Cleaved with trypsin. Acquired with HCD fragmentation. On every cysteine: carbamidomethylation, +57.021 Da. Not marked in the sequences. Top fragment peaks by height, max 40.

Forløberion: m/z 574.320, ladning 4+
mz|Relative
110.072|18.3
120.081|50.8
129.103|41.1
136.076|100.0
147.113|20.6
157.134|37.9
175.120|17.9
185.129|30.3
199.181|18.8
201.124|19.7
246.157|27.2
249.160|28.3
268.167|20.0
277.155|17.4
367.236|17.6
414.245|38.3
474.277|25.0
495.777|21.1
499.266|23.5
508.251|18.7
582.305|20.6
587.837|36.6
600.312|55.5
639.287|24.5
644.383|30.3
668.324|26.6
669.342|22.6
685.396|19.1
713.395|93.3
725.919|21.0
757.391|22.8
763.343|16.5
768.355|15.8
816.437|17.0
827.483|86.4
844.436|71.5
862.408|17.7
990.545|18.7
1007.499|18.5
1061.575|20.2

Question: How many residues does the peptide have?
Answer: Number of residues: 19.

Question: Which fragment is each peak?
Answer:
- 129.103: y1-H2O
- 136.076: Y immonium
- 147.113: y1
- 157.134: internal LA-CO
- 185.129: internal LA
- 249.160: internal YL-CO
- 277.155: internal YL
- 414.245: y7^2+
- 474.277: y4
- 495.777: y8^2+
- 499.266: b4
- 582.305: b5-H2O
- 587.837: y10^2+
- 600.312: b5
- 644.383: y11^2+
- 685.396: a6
- 713.395: b6
- 816.437: a7
- 827.483: y7
- 844.436: b7
- 990.545: y8
- 1007.499: b8
- 1061.575: y9

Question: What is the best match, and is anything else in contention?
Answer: NRIDTLMYLLAYPQKPMVK, 0.90

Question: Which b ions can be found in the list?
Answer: b4, b5, b6, b7 and b8.

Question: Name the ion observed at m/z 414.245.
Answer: m/z 414.245 is due to y7^2+, that is, the last 7 residues (PQKPMVK), charge 2+.

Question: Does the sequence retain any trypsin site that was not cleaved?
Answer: 1 altogether: after R2.